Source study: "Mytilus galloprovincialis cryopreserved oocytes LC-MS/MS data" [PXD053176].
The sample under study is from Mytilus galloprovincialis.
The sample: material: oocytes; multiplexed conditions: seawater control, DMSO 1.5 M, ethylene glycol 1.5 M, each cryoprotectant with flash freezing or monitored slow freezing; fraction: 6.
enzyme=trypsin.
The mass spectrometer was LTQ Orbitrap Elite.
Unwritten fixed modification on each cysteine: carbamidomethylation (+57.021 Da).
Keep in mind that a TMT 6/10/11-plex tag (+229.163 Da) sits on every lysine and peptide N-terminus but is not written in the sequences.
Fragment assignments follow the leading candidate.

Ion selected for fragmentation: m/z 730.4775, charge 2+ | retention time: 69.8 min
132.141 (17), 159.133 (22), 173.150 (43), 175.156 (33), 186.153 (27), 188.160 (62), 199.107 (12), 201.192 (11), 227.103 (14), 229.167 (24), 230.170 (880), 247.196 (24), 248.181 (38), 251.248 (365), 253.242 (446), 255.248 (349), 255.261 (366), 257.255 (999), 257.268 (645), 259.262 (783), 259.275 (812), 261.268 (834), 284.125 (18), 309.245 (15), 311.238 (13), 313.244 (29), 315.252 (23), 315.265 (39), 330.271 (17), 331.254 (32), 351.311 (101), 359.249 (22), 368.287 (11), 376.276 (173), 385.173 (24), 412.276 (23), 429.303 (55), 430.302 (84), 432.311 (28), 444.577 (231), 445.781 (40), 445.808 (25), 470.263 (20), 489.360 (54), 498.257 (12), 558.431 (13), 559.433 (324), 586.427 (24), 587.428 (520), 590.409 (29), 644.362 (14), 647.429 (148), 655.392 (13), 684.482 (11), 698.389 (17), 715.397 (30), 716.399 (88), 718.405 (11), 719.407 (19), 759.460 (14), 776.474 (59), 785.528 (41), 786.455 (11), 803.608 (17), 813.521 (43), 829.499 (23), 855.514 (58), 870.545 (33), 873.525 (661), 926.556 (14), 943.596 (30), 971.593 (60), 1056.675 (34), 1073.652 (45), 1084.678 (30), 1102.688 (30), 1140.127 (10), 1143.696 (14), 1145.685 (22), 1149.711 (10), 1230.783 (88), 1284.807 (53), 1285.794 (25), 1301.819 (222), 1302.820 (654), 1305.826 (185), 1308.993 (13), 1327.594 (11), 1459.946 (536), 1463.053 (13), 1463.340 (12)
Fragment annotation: y1 = 376.276, y2 = 489.360, y3 = 590.409, y4 = 647.429, y5 = 776.474, y6 = 873.525, b1 = 587.428, b2 = 684.482, b3 = 813.521, b4 = 870.545, b5 = 971.593, b6 = 1084.678, y1-NH3 = 359.249, y6-H2O = 855.514, a1 = 559.433, a3 = 785.528, a5 = 943.596, a6 = 1056.675, p = 1459.946, cleaved tag = 230.170
Interpretation: KPEGTLK
P(correct): 0.99
Elemental formula: C58[13C]12H121N12[15N]3O17 | Error: +1.8 ppm | Bonds covered: 6 of 6 | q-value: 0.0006 | Precursor neutral mass: 1458.940 Da | Residues whose order the peaks leave open: none